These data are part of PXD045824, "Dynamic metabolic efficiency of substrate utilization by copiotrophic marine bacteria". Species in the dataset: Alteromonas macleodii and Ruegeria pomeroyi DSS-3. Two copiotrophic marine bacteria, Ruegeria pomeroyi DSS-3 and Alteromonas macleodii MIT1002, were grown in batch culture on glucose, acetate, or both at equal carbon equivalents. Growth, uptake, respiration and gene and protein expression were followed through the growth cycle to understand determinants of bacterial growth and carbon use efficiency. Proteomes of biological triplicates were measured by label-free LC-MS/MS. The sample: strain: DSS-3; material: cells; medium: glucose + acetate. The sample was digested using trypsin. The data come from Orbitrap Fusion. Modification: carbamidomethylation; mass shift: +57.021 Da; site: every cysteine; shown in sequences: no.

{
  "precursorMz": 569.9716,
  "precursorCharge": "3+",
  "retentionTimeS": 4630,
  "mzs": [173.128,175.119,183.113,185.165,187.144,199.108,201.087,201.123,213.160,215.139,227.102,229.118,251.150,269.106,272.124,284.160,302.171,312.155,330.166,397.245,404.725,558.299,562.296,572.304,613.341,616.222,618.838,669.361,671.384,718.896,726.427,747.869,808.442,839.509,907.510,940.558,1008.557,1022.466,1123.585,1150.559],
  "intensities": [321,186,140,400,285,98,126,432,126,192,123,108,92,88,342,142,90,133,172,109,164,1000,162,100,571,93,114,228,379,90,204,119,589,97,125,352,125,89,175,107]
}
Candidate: AAEVTLDTVHLPQSAR
Posterior probability: 99%
Monoisotopic mass: 1706.8951 Da; Mass error: -1.3 ppm; Bond coverage: 10 of 15; Precursor neutral mass: 1706.893 Da; Order not fixed by the main ion series: A1-E3, P12-A15
Interpreted peaks:
175.119: y1
558.299: y5
671.384: y6
808.442: y7
404.725: y7++
907.510: y8
1008.557: y9
1123.585: y10
562.296: y10++
618.838: y11++
669.361: y12++
718.896: y13++
272.124: b3
187.144: internal TL-CO
201.087: internal AE
215.139: internal TL
229.118: internal EV
251.150: internal HL
312.155: internal EVT-H2O
330.166: internal EVT
Probably co-isolated: TVTILPQVGGR [z=2] - b2 201.123, b3 302.171, y6 613.341, y7 726.427, y8 839.509, y9 940.558